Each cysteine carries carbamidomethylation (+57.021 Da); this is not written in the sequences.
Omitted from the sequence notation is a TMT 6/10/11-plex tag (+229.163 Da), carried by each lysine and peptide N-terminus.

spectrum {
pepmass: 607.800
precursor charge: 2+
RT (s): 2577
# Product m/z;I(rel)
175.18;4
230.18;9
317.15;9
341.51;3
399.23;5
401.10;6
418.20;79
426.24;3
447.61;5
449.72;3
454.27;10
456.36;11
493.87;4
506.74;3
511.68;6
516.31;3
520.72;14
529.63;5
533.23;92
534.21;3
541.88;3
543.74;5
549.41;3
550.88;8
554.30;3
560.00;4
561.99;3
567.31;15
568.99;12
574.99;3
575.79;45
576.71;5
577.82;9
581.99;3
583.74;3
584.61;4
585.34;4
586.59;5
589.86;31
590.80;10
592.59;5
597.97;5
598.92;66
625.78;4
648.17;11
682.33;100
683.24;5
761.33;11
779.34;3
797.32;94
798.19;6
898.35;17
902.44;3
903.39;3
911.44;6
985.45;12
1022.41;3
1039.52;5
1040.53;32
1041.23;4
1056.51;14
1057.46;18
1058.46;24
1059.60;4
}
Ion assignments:
| m/z | ion |
|---|---|
| 175.18 | y(1) |
| 418.20 | y(3) |
| 533.23 | y(4) |
| 648.17 | y(5) |
| 761.33 | y(6) |
| 898.35 | y(7) |
| 449.72 | y(7)(2+) |
| 317.15 | b(1) |
| 454.27 | b(2) |
| 567.31 | b(3) |
| 682.33 | b(4) |
| 797.32 | b(5) |
| 911.44 | b(6) |
| 456.36 | b(6)(2+) |
| 1040.53 | b(7) |
| 520.72 | b(7)(2+) |
| 401.10 | y(3)-17 |
| 549.41 | b(3)-18 |
| 779.34 | b(5)-18 |
| 1022.41 | b(7)-18 |
| 426.24 | a(2) |
| 598.92 | prec-18(2+) |
| 534.21 | y(4) isotope |
| 683.24 | b(4) isotope |
| 798.19 | b(5) isotope |
Proposed peptides:
1. SHLDDNER (99%)
Modifications: only the fixed ones | Theoretical neutral mass: 1213.5890 Da | Matched intensity: 67% | Cleavages seen: 7 of 7 | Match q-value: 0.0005 | Observed mass: 1213.585 Da | Cleavage: one end was not made by the enzyme

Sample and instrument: Source organism: Rattus norvegicus. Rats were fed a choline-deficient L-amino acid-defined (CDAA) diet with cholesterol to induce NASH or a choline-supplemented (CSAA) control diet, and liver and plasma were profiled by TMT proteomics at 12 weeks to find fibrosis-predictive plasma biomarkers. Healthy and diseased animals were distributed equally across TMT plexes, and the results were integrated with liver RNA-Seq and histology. Recorded for this sample: strain: Han Wistar (RjHan:WI); time: 12 weeks on diet; diet: CDAA and CSAA animals mixed in one TMT plex. The digestion used trypsin. Which instrument and fragmentation? Orbitrap Fusion Lumos and CID. Fragments were measured at unit resolution, so match them within 0.5 m/z.